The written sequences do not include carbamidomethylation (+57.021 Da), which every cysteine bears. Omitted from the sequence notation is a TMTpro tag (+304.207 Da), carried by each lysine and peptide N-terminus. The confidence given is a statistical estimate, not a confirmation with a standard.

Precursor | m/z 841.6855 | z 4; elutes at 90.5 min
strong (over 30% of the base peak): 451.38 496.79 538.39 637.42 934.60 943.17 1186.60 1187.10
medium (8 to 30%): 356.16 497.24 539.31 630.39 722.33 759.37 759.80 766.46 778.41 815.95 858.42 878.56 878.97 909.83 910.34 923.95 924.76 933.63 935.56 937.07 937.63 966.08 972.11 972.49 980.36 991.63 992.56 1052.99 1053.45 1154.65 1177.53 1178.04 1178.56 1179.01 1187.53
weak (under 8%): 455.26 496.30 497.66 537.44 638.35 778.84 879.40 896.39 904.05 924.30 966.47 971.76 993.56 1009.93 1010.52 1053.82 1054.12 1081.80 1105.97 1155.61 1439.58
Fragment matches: y2 538.39 | y6^2 496.79 | y1 451.38 | b20^2 1186.60 | y3 637.42 | b6 934.60 | b17^2 1052.99 | y5-NH3 878.56 | y12^2 759.37 | y9^2 630.39 | y2 isotope 539.31 | b8 1154.65 | b6 isotope 935.56 | y6 992.56 | y13^2 815.95 | b7 991.63 | b14^2 923.95 | b4 722.33 | y4 766.46 | b13-H2O^2 858.42 | y15-H2O^2 937.63 | y3 isotope 638.35 | b18^2 1081.80 | b8 isotope 1155.61 | y6 isotope 993.56
Top hit: VGFNLVGYGCTTCIGNSGPLPEEVSK
Match confidence: 0.99
Formula: C135[13C]14H237N33[15N]4O46S2
Precursor error: -0.2 ppm
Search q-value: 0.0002
Order taken from the database: V1-N4, L5-V6, G9-C13, G15-S17, P19-L20, P21-E22

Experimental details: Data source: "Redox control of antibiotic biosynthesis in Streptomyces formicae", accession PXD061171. The sample was prepared from Streptomyces formicae. Experimental condition: material: whole-cell biomass; medium: SFM agar; time: 5 days growth. The proteins underwent trypsin digestion. MS/MS on Orbitrap Eclipse, fragmentation by CID. Low-resolution MS/MS; allow 0.5 m/z on fragment masses.